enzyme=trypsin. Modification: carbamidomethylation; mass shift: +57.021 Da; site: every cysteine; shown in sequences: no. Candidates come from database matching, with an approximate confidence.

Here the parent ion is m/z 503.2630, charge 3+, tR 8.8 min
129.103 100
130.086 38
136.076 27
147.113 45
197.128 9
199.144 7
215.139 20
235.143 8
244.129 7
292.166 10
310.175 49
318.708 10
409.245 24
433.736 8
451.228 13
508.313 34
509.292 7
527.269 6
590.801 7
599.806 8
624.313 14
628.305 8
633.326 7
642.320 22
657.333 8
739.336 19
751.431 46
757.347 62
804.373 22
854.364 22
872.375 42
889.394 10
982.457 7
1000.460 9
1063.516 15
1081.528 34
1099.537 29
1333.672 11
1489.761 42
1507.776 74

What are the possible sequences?
EIRQDDDKVVYK - almost certain, 99%

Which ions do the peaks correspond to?
147.113 -> y1; 310.175 -> y2; 409.245 -> y3; 508.313 -> y4; 318.708 -> y5++; 751.431 -> y6; 433.736 -> y7++; 633.326 -> y10++; 642.320 -> b5; 757.347 -> b6; 872.375 -> b7; 1000.460 -> b8; 1099.537 -> b9; 599.806 -> b10++; 129.103 -> y1-H2O; 130.086 -> y1-NH3; 292.166 -> y2-H2O; 624.313 -> b5-H2O; 739.336 -> b6-H2O; 854.364 -> b7-H2O; 982.457 -> b8-H2O; 1081.528 -> b9-H2O; 590.801 -> b10-H2O++; 215.139 -> a2; 1507.776 -> precursor; 199.144 -> int. VV; 244.129 -> int. DK; 136.076 -> immonium Y

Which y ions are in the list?
y1, y2, y3, y4, y5, y6, y7 and y10.

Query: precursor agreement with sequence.
Calc. m/z 503.2632, error -0.4 ppm.

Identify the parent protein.
ADF-H domain-containing protein (SMACR_09273, A0A8S8ZI40), residues 44 to 55.